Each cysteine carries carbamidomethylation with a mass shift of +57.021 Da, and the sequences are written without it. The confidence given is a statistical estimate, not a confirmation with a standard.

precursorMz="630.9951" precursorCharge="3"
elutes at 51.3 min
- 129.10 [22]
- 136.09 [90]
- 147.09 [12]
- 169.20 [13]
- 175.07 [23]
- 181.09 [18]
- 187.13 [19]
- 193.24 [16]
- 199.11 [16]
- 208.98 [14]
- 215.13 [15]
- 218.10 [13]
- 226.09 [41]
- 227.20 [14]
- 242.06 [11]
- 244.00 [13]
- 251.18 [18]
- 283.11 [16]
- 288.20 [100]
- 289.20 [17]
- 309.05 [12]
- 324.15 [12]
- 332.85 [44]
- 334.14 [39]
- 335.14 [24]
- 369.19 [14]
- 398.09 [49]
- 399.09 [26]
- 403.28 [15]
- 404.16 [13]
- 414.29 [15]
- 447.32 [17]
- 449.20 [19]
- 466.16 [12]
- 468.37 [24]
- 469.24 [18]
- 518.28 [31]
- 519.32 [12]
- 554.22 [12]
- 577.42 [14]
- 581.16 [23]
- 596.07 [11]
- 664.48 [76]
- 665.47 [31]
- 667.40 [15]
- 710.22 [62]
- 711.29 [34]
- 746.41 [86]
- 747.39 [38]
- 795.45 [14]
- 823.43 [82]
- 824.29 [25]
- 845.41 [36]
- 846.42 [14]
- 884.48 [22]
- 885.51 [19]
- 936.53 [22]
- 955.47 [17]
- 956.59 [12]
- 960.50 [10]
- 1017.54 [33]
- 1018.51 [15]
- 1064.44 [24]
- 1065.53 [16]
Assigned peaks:
147.09 y1 +K
218.10 y2 +A
468.37 y4 +HI
664.48 y6 +PV
332.85 y6++
414.29 y7++ +Y
884.48 y8 +G
955.47 y9 +A
581.16 b5
710.22 b6 +E
823.43 b7 +I
936.53 b8 +L
1064.44 b10 +AG
129.10 y1-H2O
136.09 immonium Y
665.47 y6 iso1
711.29 b6 iso1
824.29 b7 iso1
956.59 y9 iso1
1065.53 b10 iso1
Potential peptides:
#1 DEQHAEILAGYPVHIAK, 0.98
Modifications: none; Theoretical neutral mass: 1889.9636 Da; Mass error: -0.0 ppm; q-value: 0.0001; From protein: PgPepO oligopeptidase Metallo peptidase MEROPS family M13 (MSMEI_0227, I7FCS2); Position in protein: 175-191; Neutral mass: 1889.963 Da

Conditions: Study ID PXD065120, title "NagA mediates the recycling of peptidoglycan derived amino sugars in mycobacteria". This sample is of Mycolicibacterium smegmatis origin. Sample details: material: whole cells; medium: Middlebrook 7H9; time: mid-exponential phase (OD600 0.8); genotype: nagA deletion mutant. The peptides result from digestion with trypsin. The instrument in this experiment was Orbitrap Fusion. Low-resolution MS/MS; allow 0.5 m/z on fragment masses.